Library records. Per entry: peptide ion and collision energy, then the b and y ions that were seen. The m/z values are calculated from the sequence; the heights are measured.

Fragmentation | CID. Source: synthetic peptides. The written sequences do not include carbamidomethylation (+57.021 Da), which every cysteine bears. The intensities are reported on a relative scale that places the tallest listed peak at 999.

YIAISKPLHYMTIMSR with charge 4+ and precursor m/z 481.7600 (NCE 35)
175.119 1 y1 / 197.099 5 y3++ / 253.641 6 y4++ / 262.151 22 y2 /
277.155 65 b2 / 304.165 2 y5++ / 338.705 7 b6++ / 341.871 1 b9+++ /
348.192 12 b3 / 369.685 3 y6++ / 384.528 1 y9+++ / 387.231 1 b7++ /
393.191 109 y3 / 396.225 28 b10+++ / 416.879 22 y10+++ / 439.906 20 b11+++ /
443.773 1 b8++ / 451.217 9 y7++ / 459.577 7 y11+++ / 461.276 14 b4 /
473.588 25 b12+++ / 506.276 28 y4 / 511.283 5 b13+++ / 512.303 18 b9++ /
519.747 4 y8++ / 526.283 42 y13+++ / 548.308 5 b5 / 549.962 999 y14+++ /
576.289 4 y9++ / 583.974 1 b15+++ / 587.656 149 y15+++ / 593.835 17 b10++ /
607.323 58 y5 / 624.815 59 y10++ / 659.355 8 b11++ / 676.403 2 b6 /
688.862 3 y11++ / 709.879 97 b12++ / 732.379 30 y12++ / 738.364 13 y6 /
766.421 19 b13++ / 788.921 2 y13++ / 886.540 1 b8 / 901.427 7 y7 /
1023.599 1 b9 / 1038.486 1 y8 / 1248.623 1 y10

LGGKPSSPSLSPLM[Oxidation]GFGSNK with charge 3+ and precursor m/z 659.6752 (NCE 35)
203.108 9 y4++ / 227.145 19 b5++ / 228.134 13 b3 / 261.156 21 y2 /
305.153 6 y6++ / 314.177 8 b7++ / 348.188 24 y3 / 356.229 53 b4 /
362.703 12 b8++ / 405.209 75 y4 / 406.219 30 b9++ / 435.213 34 y8++ /
462.761 133 b10++ / 483.739 999 y9++ / 506.277 253 b11++ / 527.255 286 y10++ /
540.314 24 b6 / 552.278 50 y5 / 609.299 189 y6 / 611.346 113 b13++ /
627.313 117 y12++ / 627.346 117 b7 / 675.840 79 y13++ / 684.863 96 b14++ /
713.374 42 b15++ / 719.356 31 y14++ / 724.399 28 b8 / 756.334 116 y7 /
762.872 29 y15++ / 786.908 110 b16++ / 811.398 151 y16++ / 811.431 151 b9 /
815.419 61 b17++ / 869.419 94 y8 / 875.446 96 y17++ / 903.956 36 y18++ /
915.956 53 b19++ / 924.515 195 b10 / 932.467 44 y19++ / 966.471 677 y9 /
1011.547 318 b11 / 1053.503 211 y10 / 1108.600 7 b12 / 1166.587 10 y11 /
1221.684 6 b13 / 1253.620 4 y12

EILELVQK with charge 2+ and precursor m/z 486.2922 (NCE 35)
147.113 135 y1 / 243.134 749 b2 / 244.166 63 y4++ / 275.171 507 y2 /
308.687 4 y5++ / 356.218 232 b3 / 365.229 955 y6++ / 374.240 720 y3 /
421.771 8 y7++ / 487.324 15 y4 / 598.345 96 b5 / 616.366 999 y5 /
697.413 34 b6 / 729.451 700 y6 / 825.472 75 b7 / 842.535 7 y7

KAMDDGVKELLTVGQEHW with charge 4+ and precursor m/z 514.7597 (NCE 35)
166.094 1 b3++ / 200.139 6 b2 / 205.097 60 y1 / 236.103 1 y3++ /
281.121 1 b5++ / 282.478 5 b8+++ / 300.132 30 y4++ / 309.631 3 b6++ /
325.492 4 b9+++ / 328.643 259 y5++ / 331.180 10 b3 / 342.156 41 y2 /
359.165 13 b7++ / 363.187 2 b10+++ / 378.177 407 y6++ / 400.881 23 b11+++ /
423.213 9 b8++ / 428.701 338 y7++ / 434.564 96 b12+++ / 446.207 45 b4 /
447.238 128 y11+++ / 467.587 54 b13+++ / 471.199 140 y3 / 485.243 19 y8++ /
486.594 493 b14+++ / 499.268 66 y13+++ / 529.280 12 b15+++ / 537.611 7 y14+++ /
544.276 97 b10++ / 561.234 37 b5 / 572.294 42 b16+++ / 575.953 5 y15+++ /
599.257 197 y4 / 600.818 272 b11++ / 606.306 19 y10++ / 617.980 81 b17+++ /
618.255 81 b6 / 619.633 19 y16+++ / 643.312 208 y17+++ / 651.342 999 b12++ /
656.279 928 y5 / 700.876 450 b13++ / 717.324 83 b7 / 729.387 51 b14++ /
748.399 2 y13++ / 755.347 127 y6 / 793.416 12 b15++ / 845.419 6 b8 /
856.395 33 y7 / 863.426 3 y15++ / 926.467 1 b17++ / 964.465 1 y17++ /
969.479 1 y8 / 974.461 1 b9 / 1082.563 1 y9 / 1087.545 2 b10 /
1200.629 1 b11

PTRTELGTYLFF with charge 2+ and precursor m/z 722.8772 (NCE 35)
313.155 353 y2 / 349.695 2 b6++ / 355.209 60 b3 / 378.206 18 b7++ /
426.239 41 y3 / 428.730 33 b8++ / 456.257 26 b4 / 510.261 337 b9++ /
566.803 678 b10++ / 585.299 187 b5 / 589.302 92 y4 / 623.827 15 y10++ /
640.338 991 b11++ / 674.351 10 y11++ / 690.350 40 y5 / 698.383 270 b6 /
747.371 20 y6 / 755.405 70 b7 / 856.452 244 b8 / 860.455 52 y7 /
989.498 6 y8 / 1019.516 423 b9 / 1090.546 19 y9 / 1132.600 999 b10 /
1246.647 15 y10 / 1279.668 58 b11 / 1347.694 4 y11

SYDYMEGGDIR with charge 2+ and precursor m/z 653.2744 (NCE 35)
251.103 206 b2 / 259.140 2 y5++ / 288.203 348 y2 / 323.661 6 y6++ /
366.130 438 b3 / 389.182 15 y7++ / 403.230 94 y3 / 460.251 163 y4 /
470.713 36 y8++ / 517.273 999 y5 / 528.227 121 y9++ / 529.193 271 b4 /
609.758 111 y10++ / 646.315 800 y6 / 660.233 68 b5 / 777.356 850 y7 /
789.276 406 b6 / 846.297 110 b7 / 903.319 51 b8 / 940.419 486 y8 /
1018.346 226 b9 / 1055.446 965 y9 / 1131.430 109 b10 / 1218.510 1 y10